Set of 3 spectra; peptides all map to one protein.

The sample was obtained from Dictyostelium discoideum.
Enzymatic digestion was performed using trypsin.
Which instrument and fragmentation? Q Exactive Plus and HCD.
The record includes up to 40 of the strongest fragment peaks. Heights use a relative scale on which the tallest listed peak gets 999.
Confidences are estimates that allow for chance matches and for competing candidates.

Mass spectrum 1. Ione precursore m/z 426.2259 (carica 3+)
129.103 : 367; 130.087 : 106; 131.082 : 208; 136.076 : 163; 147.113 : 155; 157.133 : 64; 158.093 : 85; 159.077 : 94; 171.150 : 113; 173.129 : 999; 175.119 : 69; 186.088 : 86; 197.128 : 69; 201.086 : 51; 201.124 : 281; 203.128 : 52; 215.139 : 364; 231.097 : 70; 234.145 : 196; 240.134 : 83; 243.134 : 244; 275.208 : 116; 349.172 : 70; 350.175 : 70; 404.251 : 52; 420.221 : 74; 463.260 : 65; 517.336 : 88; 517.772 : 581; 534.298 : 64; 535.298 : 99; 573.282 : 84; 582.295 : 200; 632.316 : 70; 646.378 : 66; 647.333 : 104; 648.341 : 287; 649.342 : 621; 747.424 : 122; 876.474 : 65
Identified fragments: [(147.113, "y1 +K"), (275.208, "y2 +K"), (404.251, "y3 +E"), (517.336, "y4 +L"), (646.378, "y5 +E"), (747.424, "y6 +T"), (876.474, "y7 +E"), (517.772, "y9++ +SA"), (582.295, "y10++ +E"), (243.134, "b2 +LE"), (129.103, "y1-H2O"), (130.087, "y1-NH3"), (215.139, "a2"), (420.221, "precursor-H2O+++")]
Peptide matches:
1) LESAETELEKK (almost certain)

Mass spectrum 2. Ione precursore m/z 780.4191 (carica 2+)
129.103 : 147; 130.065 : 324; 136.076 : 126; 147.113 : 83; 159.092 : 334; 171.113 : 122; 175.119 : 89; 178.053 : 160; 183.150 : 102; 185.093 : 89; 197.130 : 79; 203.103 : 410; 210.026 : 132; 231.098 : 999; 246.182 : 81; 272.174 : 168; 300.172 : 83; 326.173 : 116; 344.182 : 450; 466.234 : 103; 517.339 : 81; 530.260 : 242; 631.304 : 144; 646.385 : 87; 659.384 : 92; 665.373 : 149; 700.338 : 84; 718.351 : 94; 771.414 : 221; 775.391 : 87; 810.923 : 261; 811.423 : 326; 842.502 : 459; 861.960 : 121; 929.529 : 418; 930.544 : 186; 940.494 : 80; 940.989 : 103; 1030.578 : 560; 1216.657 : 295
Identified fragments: [(147.113, "y1 +K"), (246.182, "y2 +V"), (517.339, "y5 +GTI"), (646.385, "y6 +E"), (842.502, "y8 +PV"), (929.529, "y9 +S"), (1030.578, "y10 +T"), (1216.657, "y11 +W"), (665.373, "y12++ +L"), (231.098, "b2 +TE"), (344.182, "b3 +L"), (530.260, "b4 +W"), (631.304, "b5 +T"), (718.351, "b6 +S"), (129.103, "y1-H2O"), (326.173, "b3-H2O"), (700.338, "b6-H2O"), (203.103, "a2"), (771.414, "precursor-H2O++"), (185.093, "int(SP)"), (197.130, "int(PV)"), (272.174, "int(LW-CO)"), (300.172, "int(LW)"), (159.092, "Imm-W")]
Peptide matches:
1) TELWTSPVEGTIVK (almost certain)

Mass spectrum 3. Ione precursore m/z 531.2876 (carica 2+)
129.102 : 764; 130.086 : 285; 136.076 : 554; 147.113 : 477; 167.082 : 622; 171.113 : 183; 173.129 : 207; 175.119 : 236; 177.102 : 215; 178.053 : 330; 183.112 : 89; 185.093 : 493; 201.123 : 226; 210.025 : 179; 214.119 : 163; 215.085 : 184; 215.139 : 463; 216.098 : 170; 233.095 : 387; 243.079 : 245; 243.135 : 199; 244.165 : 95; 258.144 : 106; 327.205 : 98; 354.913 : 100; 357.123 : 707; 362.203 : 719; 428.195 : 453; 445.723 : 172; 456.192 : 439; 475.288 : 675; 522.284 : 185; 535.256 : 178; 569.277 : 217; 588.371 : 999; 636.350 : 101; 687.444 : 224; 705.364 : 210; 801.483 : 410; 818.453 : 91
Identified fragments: [(147.113, "y1 +K"), (362.203, "y3 +SQ"), (475.288, "y4 +L"), (588.371, "y5 +L"), (687.444, "y6 +V"), (801.483, "y7 +N"), (129.102, "y1-H2O"), (130.086, "y1-NH3"), (258.144, "y2-NH3"), (243.079, "b2-H2O"), (357.123, "b3-H2O"), (456.192, "b4-H2O"), (569.277, "b5-H2O"), (233.095, "a2"), (522.284, "precursor-H2O++"), (173.129, "int(LS-CO)"), (183.112, "int(LS-H2O)"), (201.123, "int(LS)"), (214.119, "int(NV)"), (216.098, "int(SQ)"), (327.205, "int(NVL)")]
Peptide matches:
1) EMNVLLSQK (almost certain)

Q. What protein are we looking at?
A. Lamin-like protein (lmnB, Q54HI5).

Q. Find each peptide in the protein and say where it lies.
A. LESAETELEKK (150-160), EMNVLLSQK (416-424), TELWTSPVEGTIVK (670-683).

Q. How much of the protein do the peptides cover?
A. 34 of its 716 residues (5%).